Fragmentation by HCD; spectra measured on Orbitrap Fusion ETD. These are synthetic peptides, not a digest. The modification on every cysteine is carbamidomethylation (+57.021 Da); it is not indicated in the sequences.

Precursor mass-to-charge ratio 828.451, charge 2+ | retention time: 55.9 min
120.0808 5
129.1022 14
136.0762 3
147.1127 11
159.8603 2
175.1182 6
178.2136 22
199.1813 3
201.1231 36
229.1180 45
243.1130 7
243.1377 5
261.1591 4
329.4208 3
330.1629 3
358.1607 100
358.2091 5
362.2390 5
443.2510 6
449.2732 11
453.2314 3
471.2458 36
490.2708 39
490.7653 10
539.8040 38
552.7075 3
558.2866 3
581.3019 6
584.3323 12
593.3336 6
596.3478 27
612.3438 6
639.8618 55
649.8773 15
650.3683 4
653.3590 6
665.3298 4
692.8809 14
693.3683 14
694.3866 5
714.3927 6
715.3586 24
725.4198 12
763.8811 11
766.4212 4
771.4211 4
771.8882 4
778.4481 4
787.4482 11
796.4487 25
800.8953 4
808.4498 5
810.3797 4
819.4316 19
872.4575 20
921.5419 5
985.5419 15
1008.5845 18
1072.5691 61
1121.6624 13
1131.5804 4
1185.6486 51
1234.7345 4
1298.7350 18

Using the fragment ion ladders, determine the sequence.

The precursor m/z of 828.451 at charge 2+ translates to a neutral mass of 1654.887 Da.

y ions: C-terminus first, starting mass water plus a proton (19.018):
y1 147.1127: +128.0949 = K
y3 362.2390: +215.1263 = perhaps K + S (order unknown)
y4 449.2732: +87.0342 = S
y5 612.3438: +163.0706 = Y
y6 725.4198: +113.0760 = L/I
y7 872.4575: +147.0377 = M(+15.99)
y8 985.5419: +113.0844 = L/I
y9 1072.5691: +87.0272 = S
y10 1185.6486: +113.0795 = L/I
y11 1298.7350: +113.0864 = L/I
Between the last y ion and the whole peptide (MH+): 357.16 = a gap that this step does not resolve

The b ladder begins at 1.007 (a proton) and is read from the N-terminus:
b2 229.1180: +228.1107 = perhaps D + L/I, or E + V, or M + P (order unknown)
b3 358.1607: +129.0427 = E
b4 471.2458: +113.0851 = L/I
b5 584.3323: +113.0865 = L/I

What the steps support is {228.1107}ELLSLM[Oxidation]LYS{215.1263}K; they leave the rest open. Leu and Ile weigh the same, so both are written L.

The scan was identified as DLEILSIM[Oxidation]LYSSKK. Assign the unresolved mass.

228.1107: DL, 228.111 by calculation
215.1263: SK, 215.127 by calculation
The whole peptide comes to 1654.885 Da, against 1654.887 measured.

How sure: 99%
Peak identities: 129.1022 is y1-H2O, 136.0762 is Y immonium, 147.1127 is y1, 201.1231 is a2, 229.1180 is b2, 243.1377 is internal LE, 330.1629 is a3, 358.1607 is b3, 362.2390 is y3, 443.2510 is a4, 449.2732 is y4, 453.2314 is b4-H2O, 471.2458 is b4, 584.3323 is b5, 593.3336 is y10++, 612.3438 is y5, 649.8773 is y11++, 650.3683 is y11++ isotope, 653.3590 is b6-H2O, 714.3927 is y12++, 725.4198 is y6, 796.4487 is precursor-CH4SO++, 808.4498 is y7-CH4SO, 819.4316 is precursor-H2O++, 872.4575 is y7, 921.5419 is y8-CH4SO, 985.5419 is y8, 1008.5845 is y9-CH4SO, 1072.5691 is y9, 1121.6624 is y10-CH4SO, 1185.6486 is y10, 1234.7345 is y11-CH4SO, 1298.7350 is y11